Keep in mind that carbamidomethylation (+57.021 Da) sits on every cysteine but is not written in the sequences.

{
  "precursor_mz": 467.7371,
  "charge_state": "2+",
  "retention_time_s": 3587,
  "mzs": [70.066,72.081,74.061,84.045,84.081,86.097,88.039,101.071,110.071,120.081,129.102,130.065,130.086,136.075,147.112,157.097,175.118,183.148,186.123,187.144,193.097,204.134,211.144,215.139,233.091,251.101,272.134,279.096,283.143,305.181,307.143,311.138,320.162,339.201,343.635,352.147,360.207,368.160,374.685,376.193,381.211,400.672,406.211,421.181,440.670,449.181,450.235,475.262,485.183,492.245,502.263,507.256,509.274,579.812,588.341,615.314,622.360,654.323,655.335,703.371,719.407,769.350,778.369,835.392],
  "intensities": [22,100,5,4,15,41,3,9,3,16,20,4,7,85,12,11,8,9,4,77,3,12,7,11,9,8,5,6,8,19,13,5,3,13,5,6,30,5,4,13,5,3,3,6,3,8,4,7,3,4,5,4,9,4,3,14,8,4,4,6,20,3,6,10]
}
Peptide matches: {"VGYFYTGK": "99%"}
Monoisotopic mass: 933.4596 Da; Matched intensity: 46%; Backbone bonds with an ion: 6 of 7; Protein: Negative regulator of gluconeogenesis (BATR1942_10930, A0ABM5LYV5); Residues: 59-66; Taxon: Bacillus atrophaeus; Measured neutral mass: 933.460 Da
Peak identities:
m/z 147.11: y1
m/z 204.13: y2
m/z 305.18: y3
m/z 615.31: y5
m/z 778.37: y6
m/z 835.39: y7
m/z 157.10: b2
m/z 320.16: b3
m/z 130.09: y1-NH3
m/z 186.12: y2-H2O
m/z 450.24: y4-H2O
m/z 129.10: a2
m/z 283.14: internal-YF-CO
m/z 311.14: internal-YF
m/z 368.16: internal-GYF
m/z 72.08: Imm-V
m/z 74.06: Imm-T
m/z 84.08: Imm-K-NH3
m/z 120.08: Imm-F
m/z 136.08: Imm-Y
Another precursor seems to contribute: YDFTVCK [z=2] - b2 279.10, y2 307.14, y3 406.21, y4 507.26, y5 654.32, y6 769.35

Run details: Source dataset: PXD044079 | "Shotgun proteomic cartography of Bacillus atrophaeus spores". Source species: Bacillus atrophaeus ATCC 9372. Recorded for this sample: strain: ATCC 9372; material: spores; extract: SDS-PAGE single band, trypsin digest. Protease used: trypsin. Data acquired on Q Exactive HF.